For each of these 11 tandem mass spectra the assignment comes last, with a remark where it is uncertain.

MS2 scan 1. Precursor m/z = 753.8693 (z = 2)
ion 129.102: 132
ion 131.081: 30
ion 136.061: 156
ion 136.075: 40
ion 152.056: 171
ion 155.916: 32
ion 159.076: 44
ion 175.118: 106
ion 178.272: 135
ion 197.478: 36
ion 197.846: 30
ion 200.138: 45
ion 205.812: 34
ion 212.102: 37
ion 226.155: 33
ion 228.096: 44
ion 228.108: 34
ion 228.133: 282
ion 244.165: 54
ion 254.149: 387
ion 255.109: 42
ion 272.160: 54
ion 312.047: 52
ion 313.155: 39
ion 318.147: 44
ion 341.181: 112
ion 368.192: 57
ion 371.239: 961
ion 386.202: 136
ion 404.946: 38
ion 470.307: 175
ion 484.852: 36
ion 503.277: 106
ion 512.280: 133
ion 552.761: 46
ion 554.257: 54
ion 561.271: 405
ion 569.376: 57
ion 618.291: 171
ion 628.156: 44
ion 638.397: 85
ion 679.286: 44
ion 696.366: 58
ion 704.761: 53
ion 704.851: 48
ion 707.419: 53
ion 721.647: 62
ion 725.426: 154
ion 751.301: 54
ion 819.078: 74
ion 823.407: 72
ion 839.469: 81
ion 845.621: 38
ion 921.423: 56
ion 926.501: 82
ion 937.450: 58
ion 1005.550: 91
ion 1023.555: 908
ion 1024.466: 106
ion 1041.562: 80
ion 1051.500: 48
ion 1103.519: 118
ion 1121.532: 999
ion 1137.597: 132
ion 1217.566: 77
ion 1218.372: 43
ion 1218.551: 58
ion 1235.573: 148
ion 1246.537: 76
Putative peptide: GTINPSNSS[Phospho]VVPVR (strong, 85%) / GTINPSNS[Phospho]SVVPVR (very weak, 15%)
Molecular formula: C60H104N19O24P | Explained intensity: 72% | Backbone bonds with an ion: 9 of 13
What each peak is (first sequence):
131.08,a2+
159.08,b2+
175.12,y1+
200.14,int(IN-CO)
212.10,int(NP)
228.13,int(IN)
244.17,a3+
254.15,b3-H2O+
272.16,b3+
368.19,b4-H2O+
371.24,y3+
386.20,b4+
470.31,y4+
512.28,y10-H3PO4++
552.76,y10-NH3++
561.27,y10++
569.38,y5+
618.29,y11++
638.40,y6-H3PO4+
725.43,y7-H3PO4+
823.41,y7+
839.47,y8-H3PO4+
926.50,y9-H3PO4+
937.45,y8+
1023.56,y10-H3PO4+
1103.52,y10-H2O+
1121.53,y10+
1137.60,y11-H3PO4+
1217.57,y11-H2O+
1218.55,y11-NH3+
1235.57,y11+

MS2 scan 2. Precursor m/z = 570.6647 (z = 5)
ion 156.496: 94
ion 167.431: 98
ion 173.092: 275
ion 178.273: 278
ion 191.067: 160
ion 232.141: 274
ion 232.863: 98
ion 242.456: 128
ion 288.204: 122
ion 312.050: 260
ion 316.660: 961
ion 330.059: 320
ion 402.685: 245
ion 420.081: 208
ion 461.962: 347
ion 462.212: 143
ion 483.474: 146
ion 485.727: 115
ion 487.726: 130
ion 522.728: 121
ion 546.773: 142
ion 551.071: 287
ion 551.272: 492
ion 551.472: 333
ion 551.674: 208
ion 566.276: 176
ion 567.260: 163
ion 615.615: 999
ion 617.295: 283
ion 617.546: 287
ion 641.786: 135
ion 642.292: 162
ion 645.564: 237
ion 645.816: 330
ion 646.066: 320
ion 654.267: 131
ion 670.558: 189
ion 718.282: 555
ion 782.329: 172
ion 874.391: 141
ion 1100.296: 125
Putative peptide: none found

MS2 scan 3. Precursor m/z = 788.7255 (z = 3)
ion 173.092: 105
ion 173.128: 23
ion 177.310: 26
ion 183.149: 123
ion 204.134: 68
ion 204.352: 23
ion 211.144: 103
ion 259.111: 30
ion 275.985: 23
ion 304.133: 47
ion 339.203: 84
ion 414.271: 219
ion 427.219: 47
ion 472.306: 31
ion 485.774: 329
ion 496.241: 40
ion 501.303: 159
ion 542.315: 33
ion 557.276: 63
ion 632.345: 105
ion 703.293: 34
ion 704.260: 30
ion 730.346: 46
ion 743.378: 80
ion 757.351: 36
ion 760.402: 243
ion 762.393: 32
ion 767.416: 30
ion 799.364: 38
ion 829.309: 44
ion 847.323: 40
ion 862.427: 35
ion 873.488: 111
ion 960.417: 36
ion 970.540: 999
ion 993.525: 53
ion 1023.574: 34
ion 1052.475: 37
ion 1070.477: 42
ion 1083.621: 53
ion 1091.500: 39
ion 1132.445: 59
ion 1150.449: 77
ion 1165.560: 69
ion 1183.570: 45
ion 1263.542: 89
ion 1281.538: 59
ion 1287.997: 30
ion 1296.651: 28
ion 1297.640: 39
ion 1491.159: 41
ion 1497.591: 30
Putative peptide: TAMPSLES[Phospho]PSSLLPIQMSPLGK (strong, 85%) / TAMPSLESPS[Phospho]SLLPIQMSPLGK (very weak, 10%)
Molecular formula: C100H171N24O35PS2 | Explained intensity: 79% | Backbone bonds with an ion: 11 of 21
What each peak is (first sequence):
173.09,b2+
183.15,int(LP-CO)
204.13,y2+
211.14,int(LP)
304.13,b3+
339.20,int(PIQ)
414.27,y4+
427.22,int(PSLE)
485.77,y9++
501.30,y5+
542.32,y10++
557.28,int(PIQMS)
632.35,y6+
730.35,b7+
743.38,y7-NH3+
760.40,y7+
799.36,b8-H3PO4+
873.49,y8+
970.54,y9+
1070.48,b11-H3PO4+
1083.62,y10+
1150.45,b11-H2O+
1183.57,b12-H3PO4+
1263.54,b12-H2O+
1281.54,b12+
1296.65,b13-H3PO4+
1297.64,b13-H3PO4+ isotope

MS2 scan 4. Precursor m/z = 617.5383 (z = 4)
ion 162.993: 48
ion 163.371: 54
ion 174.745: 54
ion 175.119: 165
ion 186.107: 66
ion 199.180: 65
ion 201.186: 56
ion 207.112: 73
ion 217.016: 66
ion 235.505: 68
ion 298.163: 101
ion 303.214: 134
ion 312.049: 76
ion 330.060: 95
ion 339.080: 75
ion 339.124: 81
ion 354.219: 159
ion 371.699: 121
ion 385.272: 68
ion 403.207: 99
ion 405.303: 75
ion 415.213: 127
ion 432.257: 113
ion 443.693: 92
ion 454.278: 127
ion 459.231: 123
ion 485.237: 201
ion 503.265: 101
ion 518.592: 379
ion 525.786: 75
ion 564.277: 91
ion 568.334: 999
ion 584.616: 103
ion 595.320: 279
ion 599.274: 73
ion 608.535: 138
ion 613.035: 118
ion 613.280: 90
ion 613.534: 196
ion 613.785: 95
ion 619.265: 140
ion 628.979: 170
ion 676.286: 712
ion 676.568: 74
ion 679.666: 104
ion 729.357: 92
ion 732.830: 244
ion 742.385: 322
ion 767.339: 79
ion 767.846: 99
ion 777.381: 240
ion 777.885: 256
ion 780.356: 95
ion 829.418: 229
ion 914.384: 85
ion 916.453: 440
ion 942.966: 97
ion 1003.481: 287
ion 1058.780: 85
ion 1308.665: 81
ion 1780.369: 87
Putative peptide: KGEST[Phospho]PPHPPENLSSSFYEKR (moderate, 65%) / KGES[Phospho]TPPHPPENLSSSFYEKR (very weak, 35%)
What each peak is (first sequence):
175.12,y1+
298.16,y4++
303.21,y2+
371.70,y5++
415.21,y6++
432.26,y3+
485.24,b5-H3PO4+
518.59,y13+++
564.28,y14+++
595.32,y4+
613.04,p-H2O++++
613.28,p-NH3++++
613.53,p-NH3++++ isotope
613.79,p-NH3++++ 2nd isotope
619.27,b11++
628.98,y16+++
676.29,b12++
732.83,b13++
742.39,y5+
767.34,b14-H2O++
767.85,b14-H2O++ isotope
777.38,y13++
777.89,y13++ isotope
780.36,y20+++
829.42,y6+
914.38,b8+
916.45,y7+
942.97,y16++
1003.48,y8+

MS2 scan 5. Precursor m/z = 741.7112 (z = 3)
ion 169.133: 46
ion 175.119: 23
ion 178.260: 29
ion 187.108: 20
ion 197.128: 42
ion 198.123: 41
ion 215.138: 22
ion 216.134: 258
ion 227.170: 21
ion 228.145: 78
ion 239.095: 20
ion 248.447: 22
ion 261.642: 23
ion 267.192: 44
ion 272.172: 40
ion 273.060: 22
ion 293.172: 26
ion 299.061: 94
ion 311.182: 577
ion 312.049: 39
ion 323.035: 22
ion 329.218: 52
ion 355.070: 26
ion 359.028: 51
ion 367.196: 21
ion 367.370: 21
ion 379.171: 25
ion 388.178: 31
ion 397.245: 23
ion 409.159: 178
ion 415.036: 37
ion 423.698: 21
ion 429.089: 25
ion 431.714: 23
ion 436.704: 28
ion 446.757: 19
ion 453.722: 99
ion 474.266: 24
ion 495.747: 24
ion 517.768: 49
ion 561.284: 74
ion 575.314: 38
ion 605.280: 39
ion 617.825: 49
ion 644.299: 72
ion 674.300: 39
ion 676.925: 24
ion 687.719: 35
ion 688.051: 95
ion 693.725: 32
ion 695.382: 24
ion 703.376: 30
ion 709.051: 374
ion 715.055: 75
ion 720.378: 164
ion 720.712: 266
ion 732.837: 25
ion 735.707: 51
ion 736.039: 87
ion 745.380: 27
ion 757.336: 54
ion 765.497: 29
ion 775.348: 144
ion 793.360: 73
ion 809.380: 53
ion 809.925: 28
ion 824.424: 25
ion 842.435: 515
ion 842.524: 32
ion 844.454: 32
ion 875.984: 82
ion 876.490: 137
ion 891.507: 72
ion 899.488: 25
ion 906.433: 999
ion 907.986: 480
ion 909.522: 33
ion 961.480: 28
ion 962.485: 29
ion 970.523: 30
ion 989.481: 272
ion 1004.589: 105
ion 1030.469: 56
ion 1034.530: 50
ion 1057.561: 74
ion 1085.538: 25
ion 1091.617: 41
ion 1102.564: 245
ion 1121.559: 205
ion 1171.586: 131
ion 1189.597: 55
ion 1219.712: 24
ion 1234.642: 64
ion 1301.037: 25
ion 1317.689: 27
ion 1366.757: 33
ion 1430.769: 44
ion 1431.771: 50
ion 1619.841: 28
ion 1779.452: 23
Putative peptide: RAT[Phospho]PVSTPVISKPSM[Oxidation]TTTPR (very strong, 99%)
Molecular formula: C91H160N27O33PS | Explained intensity: 83% | Backbone bonds with an ion: 13 of 19
What each peak is:
169.13,int(PV-CO)
175.12,y1+
187.11,int(VS)
197.13,int(PV)
198.12,int(SK-H2O)
216.13,int(SK)
228.15,b2+
272.17,y2+
311.18,b3-H3PO4+
329.22,int(ISK)
388.18,b7-H2O++
397.25,int(PVIS)
409.16,b3+
436.70,b8-H2O++
453.72,y8++
474.27,y4+
517.77,y9++
561.28,y10++
575.31,y5+
605.28,b5+
617.83,y11++
674.30,b6-H2O+
695.38,b7-H3PO4+
709.05,p-H3PO4+++
720.38,p-CH4SO+++
720.71,p-CH4SO+++ isotope
735.71,p-H2O+++
736.04,p-NH3+++
745.38,y7-CH4SO+
775.35,b7-H2O+
793.36,b7+
809.38,y7+
809.93,y15++
842.44,y8-CH4SO+
875.98,y17-CH4SO++
876.49,y17-CH4SO++ isotope
891.51,b9-H3PO4+
906.43,y8+
907.99,y17++
961.48,a9+
962.49,a9+ isotope
970.52,y9-CH4SO+
989.48,b9+
1004.59,b10-H3PO4+
1034.53,y9+
1057.56,y10-CH4SO+
1085.54,b10-NH3+
1091.62,b11-H3PO4+
1102.56,b10+
1121.56,y10+
1171.59,b11-H2O+
1189.60,b11+
1219.71,b12-H3PO4+
1234.64,y11+
1317.69,b12+
1366.76,y13-CH4SO+
1430.77,y13+
1431.77,y13+ isotope

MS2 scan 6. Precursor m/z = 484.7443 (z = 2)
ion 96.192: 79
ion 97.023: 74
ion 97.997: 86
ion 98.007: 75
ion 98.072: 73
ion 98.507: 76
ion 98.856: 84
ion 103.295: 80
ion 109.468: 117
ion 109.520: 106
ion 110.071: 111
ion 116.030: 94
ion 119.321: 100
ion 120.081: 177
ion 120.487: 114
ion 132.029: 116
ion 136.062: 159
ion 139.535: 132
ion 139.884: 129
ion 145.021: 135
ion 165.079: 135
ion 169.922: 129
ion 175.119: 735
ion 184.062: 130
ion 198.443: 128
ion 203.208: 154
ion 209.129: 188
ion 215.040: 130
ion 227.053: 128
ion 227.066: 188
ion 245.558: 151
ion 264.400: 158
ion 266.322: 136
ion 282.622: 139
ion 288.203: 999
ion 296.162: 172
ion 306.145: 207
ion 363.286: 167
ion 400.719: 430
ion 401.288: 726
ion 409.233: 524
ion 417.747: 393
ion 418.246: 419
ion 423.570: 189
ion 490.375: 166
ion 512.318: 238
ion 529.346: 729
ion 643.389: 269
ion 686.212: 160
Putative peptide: no confident match

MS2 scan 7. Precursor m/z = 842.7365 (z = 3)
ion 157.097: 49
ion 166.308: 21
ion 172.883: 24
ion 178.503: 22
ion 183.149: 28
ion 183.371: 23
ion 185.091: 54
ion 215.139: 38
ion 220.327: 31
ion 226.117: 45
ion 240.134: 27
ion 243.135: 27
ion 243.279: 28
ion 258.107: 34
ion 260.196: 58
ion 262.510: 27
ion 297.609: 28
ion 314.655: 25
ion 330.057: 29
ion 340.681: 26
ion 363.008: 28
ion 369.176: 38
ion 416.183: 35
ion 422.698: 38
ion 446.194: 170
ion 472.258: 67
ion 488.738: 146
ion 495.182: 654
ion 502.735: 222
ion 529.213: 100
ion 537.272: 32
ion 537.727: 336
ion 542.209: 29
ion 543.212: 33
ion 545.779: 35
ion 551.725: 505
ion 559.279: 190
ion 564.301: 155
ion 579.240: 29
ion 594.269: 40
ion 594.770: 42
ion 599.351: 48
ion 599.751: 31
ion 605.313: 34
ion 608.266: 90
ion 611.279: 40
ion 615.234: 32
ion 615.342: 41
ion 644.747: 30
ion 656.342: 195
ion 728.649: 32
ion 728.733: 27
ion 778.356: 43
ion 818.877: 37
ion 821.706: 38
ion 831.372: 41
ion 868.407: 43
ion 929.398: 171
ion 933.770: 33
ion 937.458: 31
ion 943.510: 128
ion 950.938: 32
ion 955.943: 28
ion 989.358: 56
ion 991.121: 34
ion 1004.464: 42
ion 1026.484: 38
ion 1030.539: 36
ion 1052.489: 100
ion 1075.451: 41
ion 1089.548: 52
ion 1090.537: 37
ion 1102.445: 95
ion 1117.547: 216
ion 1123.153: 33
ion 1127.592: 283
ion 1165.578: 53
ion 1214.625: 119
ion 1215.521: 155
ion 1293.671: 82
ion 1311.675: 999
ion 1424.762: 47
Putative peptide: none found

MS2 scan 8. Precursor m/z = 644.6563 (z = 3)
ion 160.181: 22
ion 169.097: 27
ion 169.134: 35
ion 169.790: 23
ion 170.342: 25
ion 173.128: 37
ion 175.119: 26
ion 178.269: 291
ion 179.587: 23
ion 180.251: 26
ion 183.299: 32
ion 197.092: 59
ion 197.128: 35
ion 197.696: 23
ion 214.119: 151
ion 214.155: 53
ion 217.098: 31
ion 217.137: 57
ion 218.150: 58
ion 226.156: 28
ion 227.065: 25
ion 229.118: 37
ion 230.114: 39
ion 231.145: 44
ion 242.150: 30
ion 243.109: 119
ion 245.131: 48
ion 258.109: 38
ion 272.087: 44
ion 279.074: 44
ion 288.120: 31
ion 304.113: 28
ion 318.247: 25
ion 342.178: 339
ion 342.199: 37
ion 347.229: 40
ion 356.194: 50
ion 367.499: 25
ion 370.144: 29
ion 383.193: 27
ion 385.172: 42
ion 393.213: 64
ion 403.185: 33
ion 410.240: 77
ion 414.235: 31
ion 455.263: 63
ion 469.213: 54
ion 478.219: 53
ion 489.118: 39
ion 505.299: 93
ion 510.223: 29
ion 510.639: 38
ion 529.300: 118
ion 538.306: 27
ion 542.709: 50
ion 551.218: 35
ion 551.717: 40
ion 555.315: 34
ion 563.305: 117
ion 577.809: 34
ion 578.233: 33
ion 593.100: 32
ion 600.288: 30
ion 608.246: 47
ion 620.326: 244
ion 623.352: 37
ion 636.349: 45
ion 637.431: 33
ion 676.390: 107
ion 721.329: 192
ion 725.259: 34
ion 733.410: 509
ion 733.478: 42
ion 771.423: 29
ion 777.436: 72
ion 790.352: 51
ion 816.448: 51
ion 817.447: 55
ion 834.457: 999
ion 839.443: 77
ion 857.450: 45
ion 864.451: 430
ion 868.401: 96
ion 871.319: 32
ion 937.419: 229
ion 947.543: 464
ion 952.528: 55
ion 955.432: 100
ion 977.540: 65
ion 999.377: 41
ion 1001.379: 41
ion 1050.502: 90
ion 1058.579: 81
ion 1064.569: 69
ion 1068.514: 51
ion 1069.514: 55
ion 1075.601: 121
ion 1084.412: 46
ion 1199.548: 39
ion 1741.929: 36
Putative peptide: KPS[Phospho]GTGLFSLMIDSSIAK (moderate, 80%) / KPSGT[Phospho]GLFSLMIDSSIAK (very weak, 15%)
What each peak is (first sequence):
218.15,y2+
226.16,b2+
403.19,int(IDSS)
469.21,b9-H2O++
478.22,b9++
505.30,y5+
551.22,b5+
608.25,b6+
620.33,y6+
623.35,b7-H3PO4+
721.33,b7+
733.41,y7+
857.45,b9-H3PO4+
864.45,y8+
868.40,b8+
937.42,b9-H2O+
955.43,b9+
977.54,y9+
1050.50,b10-H2O+
1064.57,y10+
1068.51,b10+
1069.51,b10+ isotope
1199.55,b11+

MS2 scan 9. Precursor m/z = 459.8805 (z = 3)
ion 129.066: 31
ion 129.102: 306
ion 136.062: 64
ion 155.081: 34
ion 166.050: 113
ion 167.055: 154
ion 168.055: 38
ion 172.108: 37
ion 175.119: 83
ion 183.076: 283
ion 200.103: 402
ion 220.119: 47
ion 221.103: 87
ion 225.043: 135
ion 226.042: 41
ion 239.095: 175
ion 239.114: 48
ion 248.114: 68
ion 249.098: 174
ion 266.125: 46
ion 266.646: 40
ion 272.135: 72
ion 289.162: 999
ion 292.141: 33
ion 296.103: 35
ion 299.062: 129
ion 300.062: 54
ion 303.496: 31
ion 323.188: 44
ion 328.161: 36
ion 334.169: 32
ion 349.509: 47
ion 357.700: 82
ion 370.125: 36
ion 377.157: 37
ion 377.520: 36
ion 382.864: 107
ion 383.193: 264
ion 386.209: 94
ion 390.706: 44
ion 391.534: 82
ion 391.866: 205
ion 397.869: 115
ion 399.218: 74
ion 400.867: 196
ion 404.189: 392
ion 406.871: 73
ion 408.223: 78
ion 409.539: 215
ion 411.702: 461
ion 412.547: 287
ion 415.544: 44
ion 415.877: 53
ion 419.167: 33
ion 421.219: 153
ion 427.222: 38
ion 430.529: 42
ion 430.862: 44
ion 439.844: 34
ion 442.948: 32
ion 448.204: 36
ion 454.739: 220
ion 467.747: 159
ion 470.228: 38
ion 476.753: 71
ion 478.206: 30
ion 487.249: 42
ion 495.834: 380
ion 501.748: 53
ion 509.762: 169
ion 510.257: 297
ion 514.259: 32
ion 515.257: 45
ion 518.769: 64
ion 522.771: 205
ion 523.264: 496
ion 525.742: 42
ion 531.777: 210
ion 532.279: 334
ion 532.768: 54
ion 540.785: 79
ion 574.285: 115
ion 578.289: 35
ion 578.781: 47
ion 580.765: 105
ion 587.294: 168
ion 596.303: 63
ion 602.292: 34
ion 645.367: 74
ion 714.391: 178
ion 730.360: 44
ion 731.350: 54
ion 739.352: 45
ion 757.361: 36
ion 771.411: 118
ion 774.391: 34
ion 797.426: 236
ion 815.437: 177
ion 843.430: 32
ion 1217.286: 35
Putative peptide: AQQHTS[Phospho]IKDNR (strong, 95%)
Molecular formula: C52H89N20O22P | Explained intensity: 31% | Backbone bonds with an ion: 7 of 10
What each peak is:
172.11,a2+
175.12,y1+
183.08,b2-NH3+
200.10,b2+
266.65,y4++
272.14,y2-NH3+
289.16,y2+
323.19,y5++
328.16,b3+
357.70,y6-H3PO4++
404.19,y3+
408.22,y7-H3PO4++
427.22,p-H3PO4+++
476.75,y8-H3PO4++
515.26,y4-NH3+
525.74,y8++
532.28,y4+
540.79,y9-H3PO4++
580.77,y9-H2O++
645.37,y5+
714.39,y6-H3PO4+
815.44,y7-H3PO4+

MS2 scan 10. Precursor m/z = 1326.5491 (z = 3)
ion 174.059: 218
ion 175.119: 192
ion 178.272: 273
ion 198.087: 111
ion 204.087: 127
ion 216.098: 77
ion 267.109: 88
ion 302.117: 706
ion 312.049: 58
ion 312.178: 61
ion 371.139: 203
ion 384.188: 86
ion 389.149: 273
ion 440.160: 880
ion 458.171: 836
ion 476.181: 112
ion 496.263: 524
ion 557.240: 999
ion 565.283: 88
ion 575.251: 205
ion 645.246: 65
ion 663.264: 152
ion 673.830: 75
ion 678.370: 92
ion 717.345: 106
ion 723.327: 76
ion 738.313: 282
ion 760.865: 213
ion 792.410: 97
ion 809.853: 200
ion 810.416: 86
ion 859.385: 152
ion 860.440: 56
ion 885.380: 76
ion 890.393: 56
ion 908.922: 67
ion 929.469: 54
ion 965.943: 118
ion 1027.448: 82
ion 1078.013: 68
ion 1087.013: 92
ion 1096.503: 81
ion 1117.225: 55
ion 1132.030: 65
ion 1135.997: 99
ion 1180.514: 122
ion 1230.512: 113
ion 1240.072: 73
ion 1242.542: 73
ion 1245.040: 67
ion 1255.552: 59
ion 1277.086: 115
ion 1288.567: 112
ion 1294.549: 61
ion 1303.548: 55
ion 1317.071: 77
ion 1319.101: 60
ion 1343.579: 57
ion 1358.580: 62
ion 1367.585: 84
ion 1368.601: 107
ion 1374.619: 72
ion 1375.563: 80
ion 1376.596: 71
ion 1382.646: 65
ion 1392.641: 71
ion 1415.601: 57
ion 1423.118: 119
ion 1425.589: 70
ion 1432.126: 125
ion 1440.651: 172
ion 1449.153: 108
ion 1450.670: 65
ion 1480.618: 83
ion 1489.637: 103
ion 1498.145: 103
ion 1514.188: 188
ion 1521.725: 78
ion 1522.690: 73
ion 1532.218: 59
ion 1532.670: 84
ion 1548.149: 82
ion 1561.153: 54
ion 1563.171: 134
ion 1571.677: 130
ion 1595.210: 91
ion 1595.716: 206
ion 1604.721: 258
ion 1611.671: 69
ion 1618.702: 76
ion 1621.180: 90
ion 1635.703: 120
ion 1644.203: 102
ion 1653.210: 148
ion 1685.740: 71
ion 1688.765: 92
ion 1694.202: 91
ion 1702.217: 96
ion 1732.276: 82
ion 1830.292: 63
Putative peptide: [Acetyl]-MQSSVYFDQTGSFASSS[Phospho]DNVVSSTTNTHNIS[Phospho]PSHR (very weak, 25%) / [Acetyl]-MQSSVYFDQTGSFASS[Phospho]SDNVVSSTTNTHNIS[Phospho]PSHR (very weak, 25%) / [Acetyl]-MQSSVYFDQTGSFAS[Phospho]SSDNVVSSTTNTHNIS[Phospho]PSHR (very weak, 20%) / [Acetyl]-MQSSVYFDQTGS[Phospho]FASSSDNVVSSTTNTHNIS[Phospho]PSHR (very weak, 20%)
What each peak is (first sequence):
174.06,b1+
175.12,y1+
198.09,int(QS-H2O)
216.10,int(QS)
302.12,b2+
312.18,y2+
371.14,b3-H2O+
389.15,b3+
458.17,b4-H2O+
476.18,b4+
496.26,y4+
557.24,b5-H2O+
565.28,y5-H3PO4+
575.25,b5+
645.25,y5-H2O+
663.26,y5+
673.83,y12-H3PO4++
678.37,y6-H3PO4+
717.35,y13-H3PO4++
738.31,b6+
760.87,y14-H3PO4++
792.41,y7-H3PO4+
809.85,y14++
859.39,y15++
885.38,b7+
890.39,y7+
908.92,y16++
929.47,y8-H3PO4+
965.94,y17++
1027.45,y8+
1180.51,y22-H3PO4++
1242.54,y10+
1343.58,y11+
1376.60,y26-H3PO4++
1425.59,y26++
1480.62,y27-H2O++
1498.15,y28-H3PO4++
1571.68,y29-H3PO4++
1611.67,y29-H2O++
1618.70,y14+
1653.21,y30-H3PO4++
1702.22,y30++

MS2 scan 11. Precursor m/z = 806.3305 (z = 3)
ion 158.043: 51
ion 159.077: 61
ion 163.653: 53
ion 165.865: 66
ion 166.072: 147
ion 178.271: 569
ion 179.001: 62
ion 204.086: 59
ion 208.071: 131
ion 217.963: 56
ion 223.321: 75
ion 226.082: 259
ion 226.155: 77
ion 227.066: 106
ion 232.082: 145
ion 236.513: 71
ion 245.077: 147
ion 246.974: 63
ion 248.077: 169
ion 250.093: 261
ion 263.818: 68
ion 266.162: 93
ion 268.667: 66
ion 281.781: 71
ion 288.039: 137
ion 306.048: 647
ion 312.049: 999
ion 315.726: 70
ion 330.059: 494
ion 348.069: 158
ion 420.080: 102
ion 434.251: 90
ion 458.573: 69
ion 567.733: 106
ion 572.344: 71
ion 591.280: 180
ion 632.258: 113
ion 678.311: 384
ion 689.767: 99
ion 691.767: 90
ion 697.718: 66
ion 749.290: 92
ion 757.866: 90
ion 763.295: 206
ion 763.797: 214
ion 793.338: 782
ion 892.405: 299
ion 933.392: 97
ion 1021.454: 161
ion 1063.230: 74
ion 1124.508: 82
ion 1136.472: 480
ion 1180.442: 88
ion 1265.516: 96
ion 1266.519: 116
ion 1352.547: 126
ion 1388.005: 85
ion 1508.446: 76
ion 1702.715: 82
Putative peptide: KHSVSSGTS[Phospho]NSEDEVDSPSMEK (very weak, 35%) / KHSVSSGT[Phospho]SNSEDEVDSPSMEK (very weak, 20%) / KHS[Phospho]VSSGTSNSEDEVDSPSMEK (very weak, 15%) / KHSVS[Phospho]SGTSNSEDEVDSPSMEK (very weak, 10%) / none of these (very weak, 20%)
What each peak is (first sequence):
266.16,b2+
434.25,b4-H2O+
567.73,b11-H2O++
591.28,y5+
632.26,b12-H2O++
678.31,y6+
689.77,b13-H2O++
763.30,b14++
763.80,b14++ isotope
793.34,y7+
892.41,y8+
1021.45,y9+
1136.47,y10+
1265.52,y11+
1266.52,y11+ isotope
1352.55,y12+

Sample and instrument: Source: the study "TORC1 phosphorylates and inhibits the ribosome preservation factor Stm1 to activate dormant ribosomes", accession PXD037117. The study covers Saccharomyces cerevisiae and Homo sapiens. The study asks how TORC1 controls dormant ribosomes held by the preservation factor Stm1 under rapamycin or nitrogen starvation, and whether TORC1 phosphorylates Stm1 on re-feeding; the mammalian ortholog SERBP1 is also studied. Mass spectrometer used: Orbitrap Fusion Lumos.